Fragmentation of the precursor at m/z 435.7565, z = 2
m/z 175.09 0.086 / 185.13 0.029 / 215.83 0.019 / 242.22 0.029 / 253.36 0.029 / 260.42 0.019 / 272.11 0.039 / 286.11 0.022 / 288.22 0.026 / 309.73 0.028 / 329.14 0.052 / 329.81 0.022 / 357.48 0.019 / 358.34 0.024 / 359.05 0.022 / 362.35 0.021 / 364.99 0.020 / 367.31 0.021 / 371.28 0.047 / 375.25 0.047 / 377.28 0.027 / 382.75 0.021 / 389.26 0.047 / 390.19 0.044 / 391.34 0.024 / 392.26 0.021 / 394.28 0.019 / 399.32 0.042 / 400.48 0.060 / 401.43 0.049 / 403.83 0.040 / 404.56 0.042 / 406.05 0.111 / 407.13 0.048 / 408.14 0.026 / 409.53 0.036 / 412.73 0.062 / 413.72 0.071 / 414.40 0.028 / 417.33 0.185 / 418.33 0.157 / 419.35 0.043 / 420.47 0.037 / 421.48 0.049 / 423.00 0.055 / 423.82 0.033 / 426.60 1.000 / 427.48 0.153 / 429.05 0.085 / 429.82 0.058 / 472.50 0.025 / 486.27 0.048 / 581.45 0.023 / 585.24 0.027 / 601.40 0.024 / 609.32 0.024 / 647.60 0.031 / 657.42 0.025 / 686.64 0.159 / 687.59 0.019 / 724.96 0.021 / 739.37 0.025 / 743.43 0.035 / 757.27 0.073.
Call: LASLTPP(ox)R
Confidence: moderate, 80%
Alternatives: LASLTP(ox)PR - very low, 15%
The site of the modification is ambiguous.
Measured neutral mass: 869.498 Da
Matched peaks, taking the likeliest candidate: 175.09 [y1], 185.13 [b2], 272.11 [b3], 288.22 [y2], 426.60 [p-H2O^2], 739.37 [y7-H2O]

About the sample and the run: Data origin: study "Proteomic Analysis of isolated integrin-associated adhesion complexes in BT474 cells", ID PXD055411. Species sampled: Homo sapiens. Sample details: strain: BT474; material: isolated integrin-associated adhesion complexes. Acquisition instrument: LTQ FT. Low-resolution MS/MS; allow 0.5 m/z on fragment masses.